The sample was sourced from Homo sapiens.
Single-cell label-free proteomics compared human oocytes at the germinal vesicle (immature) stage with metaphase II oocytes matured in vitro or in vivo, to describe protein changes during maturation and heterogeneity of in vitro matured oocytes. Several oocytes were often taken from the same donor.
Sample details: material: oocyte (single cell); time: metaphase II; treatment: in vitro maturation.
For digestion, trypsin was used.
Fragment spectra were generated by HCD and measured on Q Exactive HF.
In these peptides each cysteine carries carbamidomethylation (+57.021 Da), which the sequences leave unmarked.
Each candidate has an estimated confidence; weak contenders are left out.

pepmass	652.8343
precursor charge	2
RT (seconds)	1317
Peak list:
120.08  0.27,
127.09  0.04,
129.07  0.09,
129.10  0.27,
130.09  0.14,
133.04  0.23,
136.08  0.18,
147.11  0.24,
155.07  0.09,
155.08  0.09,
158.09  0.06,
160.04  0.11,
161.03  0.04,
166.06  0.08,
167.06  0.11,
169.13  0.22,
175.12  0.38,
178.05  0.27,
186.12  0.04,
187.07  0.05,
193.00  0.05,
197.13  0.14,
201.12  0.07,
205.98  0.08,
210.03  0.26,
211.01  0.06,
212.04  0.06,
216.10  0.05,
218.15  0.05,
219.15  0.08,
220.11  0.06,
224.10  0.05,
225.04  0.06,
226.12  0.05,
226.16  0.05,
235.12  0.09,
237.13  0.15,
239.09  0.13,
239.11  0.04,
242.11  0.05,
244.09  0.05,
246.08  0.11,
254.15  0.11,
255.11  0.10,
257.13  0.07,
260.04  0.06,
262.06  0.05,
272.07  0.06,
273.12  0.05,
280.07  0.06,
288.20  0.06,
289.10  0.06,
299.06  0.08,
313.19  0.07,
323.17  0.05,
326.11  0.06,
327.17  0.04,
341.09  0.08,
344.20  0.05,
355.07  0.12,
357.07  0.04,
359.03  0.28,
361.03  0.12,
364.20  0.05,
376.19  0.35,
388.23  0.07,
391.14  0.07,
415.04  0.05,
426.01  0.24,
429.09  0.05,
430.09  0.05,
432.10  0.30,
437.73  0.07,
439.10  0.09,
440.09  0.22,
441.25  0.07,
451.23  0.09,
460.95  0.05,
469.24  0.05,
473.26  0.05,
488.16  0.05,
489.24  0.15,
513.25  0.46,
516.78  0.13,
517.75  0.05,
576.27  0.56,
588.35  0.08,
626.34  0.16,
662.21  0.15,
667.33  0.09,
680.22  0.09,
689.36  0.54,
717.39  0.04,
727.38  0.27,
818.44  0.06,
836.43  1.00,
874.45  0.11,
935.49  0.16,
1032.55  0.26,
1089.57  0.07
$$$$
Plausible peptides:
* AGSGPVFLSGQER (99%)
Modified residues: none; Theoretical neutral mass: 1303.6521 Da; Precursor error: +1.5 ppm; Bond coverage: 9 of 12; Protein: Nucleoplasmin-2 (NPM2, Q86SE8); Order not shown by the fragments: A1-G2, G10-E12
Peak assignments: 120.08: imm. F, 129.07: b2, 158.09: y1-NH3, 175.12: y1, 216.10: b3, 224.10: internal SGP-H2O, 242.11: internal SGP, 254.15: internal GPV, 255.11: b4-H2O, 273.12: b4, 344.20: internal PVF, 441.25: a6, 451.23: b6-H2O, 469.24: b6, 489.24: y4, 516.78: y9 2+, 576.27: y5, 689.36: y6, 836.43: y7, 935.49: y8, 1032.55: y9, 1089.57: y10